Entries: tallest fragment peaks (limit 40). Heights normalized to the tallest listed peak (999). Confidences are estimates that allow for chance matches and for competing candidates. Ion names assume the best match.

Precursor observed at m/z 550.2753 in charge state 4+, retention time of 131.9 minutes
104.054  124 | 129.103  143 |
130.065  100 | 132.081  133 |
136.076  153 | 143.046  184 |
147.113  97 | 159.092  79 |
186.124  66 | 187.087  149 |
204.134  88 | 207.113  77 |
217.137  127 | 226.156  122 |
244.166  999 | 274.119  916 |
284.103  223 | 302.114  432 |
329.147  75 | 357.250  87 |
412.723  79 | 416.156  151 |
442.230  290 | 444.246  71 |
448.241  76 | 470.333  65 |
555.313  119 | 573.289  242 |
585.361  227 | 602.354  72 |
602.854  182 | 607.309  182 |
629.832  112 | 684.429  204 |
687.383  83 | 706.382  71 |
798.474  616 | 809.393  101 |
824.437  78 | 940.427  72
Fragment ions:
m/z 147.113: y1
m/z 204.134: y2
m/z 687.383: y7
m/z 824.437: y8
m/z 412.723: y8^2+
m/z 448.241: y9^2+
m/z 573.289: y11^2+
m/z 629.832: y12^2+
m/z 444.246: b4
m/z 607.309: b5
m/z 706.382: b6
m/z 809.393: b7
m/z 940.427: b8
m/z 129.103: y1-H2O
m/z 186.124: y2-H2O
m/z 104.054: imm M
m/z 136.076: imm Y
Sequence: KSDIYVCMISYAHNVAAQGK [near certain, 99%]
Elemental formula: C96H152N26O29S2
Theoretical neutral mass: 2197.0660 Da
Precursor mass error: +2.8 ppm
Bond coverage: 11 of 19
Protein: Rab GDP dissociation inhibitor alpha (GDI1, P31150)
Species: Homo sapiens
Observed mass: 2197.072 Da
Order not fixed by the main ion series: K1-I4, S10-Y11, N14-Q18

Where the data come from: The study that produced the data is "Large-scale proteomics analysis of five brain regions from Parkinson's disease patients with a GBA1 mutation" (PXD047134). The biological source of the sample is Homo sapiens. Recorded for this sample: material: brain tissue; clinical group: idiopathic Parkinson's disease. Peptides were generated by digestion with trypsin. Recorded with HCD fragmentation (instrument: Q Exactive HF).